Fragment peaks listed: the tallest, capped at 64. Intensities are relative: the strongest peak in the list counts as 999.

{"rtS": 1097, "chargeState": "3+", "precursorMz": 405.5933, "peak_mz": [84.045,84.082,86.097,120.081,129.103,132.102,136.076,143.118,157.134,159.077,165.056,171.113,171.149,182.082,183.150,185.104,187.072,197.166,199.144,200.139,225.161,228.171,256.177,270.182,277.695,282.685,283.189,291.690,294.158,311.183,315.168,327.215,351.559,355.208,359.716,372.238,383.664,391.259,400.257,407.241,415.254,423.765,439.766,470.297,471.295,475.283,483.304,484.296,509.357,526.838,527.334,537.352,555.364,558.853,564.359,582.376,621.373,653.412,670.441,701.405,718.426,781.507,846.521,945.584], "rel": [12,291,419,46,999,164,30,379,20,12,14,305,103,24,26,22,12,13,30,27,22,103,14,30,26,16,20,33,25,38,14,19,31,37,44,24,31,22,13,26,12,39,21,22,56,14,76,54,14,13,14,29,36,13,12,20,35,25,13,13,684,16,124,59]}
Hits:
* VAVVKPGRILY, high, 99%
PTMs: none
Formula: C58H99N15O13
Bonds covered: 6 of 10
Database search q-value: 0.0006
From protein: Large ribosomal subunit protein uL16 (rplP, A0A0K2G9J2)
Residues: 94-104
Protein's organism: Nitrospira moscoviensis
Order not fixed by the main ion series: V1-A2, G7-L10
Assigned peaks:
718.426 y6
86.097 imm(L/I)
143.118 a2
171.113 b2
84.082 imm(K-NH3)
846.521 y7
171.149 VV-CO internal
228.171 VK internal
945.584 y8
359.716 y6 2+
423.765 y7 2+
311.183 PGR internal
621.373 y5
270.182 b3
199.144 VV internal
136.076 imm(Y)
537.352 PGRIL internal
182.082 y1
327.215 GRI internal
701.405 y6-NH3
415.254 y7-NH3 2+

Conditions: Sample origin: Nitrospira moscoviensis. Recorded for this sample: strain: M-1; genome: NZ_CP011801.1; material: cells; medium: NOB mineral salts medium with nitrite; setting: membrane bioreactor, steady state; extract: membrane protein fraction (DDM solubilised). The protease used was chymotrypsin. Which instrument? Q Exactive.